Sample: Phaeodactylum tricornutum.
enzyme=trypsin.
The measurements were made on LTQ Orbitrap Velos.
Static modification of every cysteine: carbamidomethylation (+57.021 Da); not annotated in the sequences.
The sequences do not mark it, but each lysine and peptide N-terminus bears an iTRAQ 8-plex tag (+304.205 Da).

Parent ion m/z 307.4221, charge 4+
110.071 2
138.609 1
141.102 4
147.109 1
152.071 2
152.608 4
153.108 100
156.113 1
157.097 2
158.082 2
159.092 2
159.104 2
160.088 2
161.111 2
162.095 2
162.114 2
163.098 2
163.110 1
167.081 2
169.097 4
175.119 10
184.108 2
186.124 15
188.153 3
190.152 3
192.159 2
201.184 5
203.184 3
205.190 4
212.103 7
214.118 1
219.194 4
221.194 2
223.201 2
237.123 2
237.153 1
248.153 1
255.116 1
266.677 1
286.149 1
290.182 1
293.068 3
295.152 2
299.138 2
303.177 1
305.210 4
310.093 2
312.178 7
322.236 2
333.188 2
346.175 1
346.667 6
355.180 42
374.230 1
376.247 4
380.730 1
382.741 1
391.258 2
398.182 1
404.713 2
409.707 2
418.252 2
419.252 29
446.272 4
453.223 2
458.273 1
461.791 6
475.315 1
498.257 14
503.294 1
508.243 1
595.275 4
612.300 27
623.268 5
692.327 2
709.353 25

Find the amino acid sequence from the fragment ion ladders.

Precursor (4+) at m/z 307.4221: neutral mass 1225.659 Da.

y series, read from the C-terminus, beginning at water plus a proton (19.018):
y1 175.119: +156.101 = R
y2 312.178: +137.059 = H
y3 498.257: +186.079 = W
y4 612.300: +114.043 = N
y5 709.353: +97.053 = P
Whole peptide (MH+) minus the last y ion: 517.31 = possibly G + R, or N + V, after taking off the terminal +304.21 (order not shown)

That gives (517.31 Da)PNWHR; these steps do not settle the rest.

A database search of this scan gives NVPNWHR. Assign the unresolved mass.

517.31 Da is (itraq8)-NV, whose residues add up to 517.317.
The peptide's calculated mass is 1225.662 Da.

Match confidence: 99%
Labelled peaks: 110.07 [immonium H]; 159.09 [immonium W]; 175.12 [y1+]; 184.11 [PN-CO internal]; 212.10 [PN internal]; 237.12 [y5+++]; 295.15 [y2-NH3+]; 305.21 [cleaved tag]; 312.18 [y2+]; 346.67 [y5-NH3++]; 355.18 [y5++]; 391.26 [a1+]; 398.18 [PNW internal]; 404.71 [y6++]; 419.25 [b1+]; 498.26 [y3+]; 595.28 [y4-NH3+]; 612.30 [y4+]; 692.33 [y5-NH3+]; 709.35 [y5+]